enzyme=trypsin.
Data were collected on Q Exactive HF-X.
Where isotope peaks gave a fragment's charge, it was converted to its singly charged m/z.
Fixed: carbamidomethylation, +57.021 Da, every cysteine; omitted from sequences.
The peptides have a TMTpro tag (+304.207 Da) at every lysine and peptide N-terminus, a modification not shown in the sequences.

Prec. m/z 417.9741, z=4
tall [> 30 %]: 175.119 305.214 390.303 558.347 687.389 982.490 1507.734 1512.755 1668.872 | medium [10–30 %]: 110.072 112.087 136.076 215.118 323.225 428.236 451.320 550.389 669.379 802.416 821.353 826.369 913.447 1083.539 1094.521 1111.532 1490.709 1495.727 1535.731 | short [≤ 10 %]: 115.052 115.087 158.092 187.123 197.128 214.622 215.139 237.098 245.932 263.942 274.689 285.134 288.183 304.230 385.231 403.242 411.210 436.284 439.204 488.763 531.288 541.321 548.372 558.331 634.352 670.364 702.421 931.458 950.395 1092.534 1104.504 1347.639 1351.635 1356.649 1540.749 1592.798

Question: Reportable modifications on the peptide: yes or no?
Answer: None.

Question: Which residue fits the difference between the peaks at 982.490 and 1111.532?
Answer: The residue matching the gap of 129.042 is glutamate (E), residue mass 129.043.

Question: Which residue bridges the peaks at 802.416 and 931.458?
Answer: The peaks are 129.042 apart, matching glutamate (E) with residue mass 129.043.

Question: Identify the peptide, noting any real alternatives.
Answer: NRYEDEINRR 99%

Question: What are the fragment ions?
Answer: 112.087 = R-NH3 immonium, 136.076 = Y immonium, 158.092 = y1-NH3, 175.119 = y1, 214.622 = y3-NH3²⁺, 288.183 = b2²⁺, 305.214 = tag ion, 428.236 = y3-NH3, 541.321 = y4-NH3, 558.331 = b2-NH3, 558.347 = y4, 669.379 = y5-H2O, 670.364 = y5-NH3, 687.389 = y5, 802.416 = y6, 913.447 = y7-H2O, 931.458 = y7, 982.490 = b5, 1083.539 = a6, 1094.521 = y8, 1111.532 = b6, 1668.872 = p

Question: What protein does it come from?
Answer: Keratin, type II cytoskeletal 8 (KRT8, A0A9F2R4M1), residues 175 to 184.

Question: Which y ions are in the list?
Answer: y1, y4, y5, y6, y7 and y8.

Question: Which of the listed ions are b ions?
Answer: b2, b5 and b6.

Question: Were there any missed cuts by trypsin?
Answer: 2, C-terminal to R2 and R9.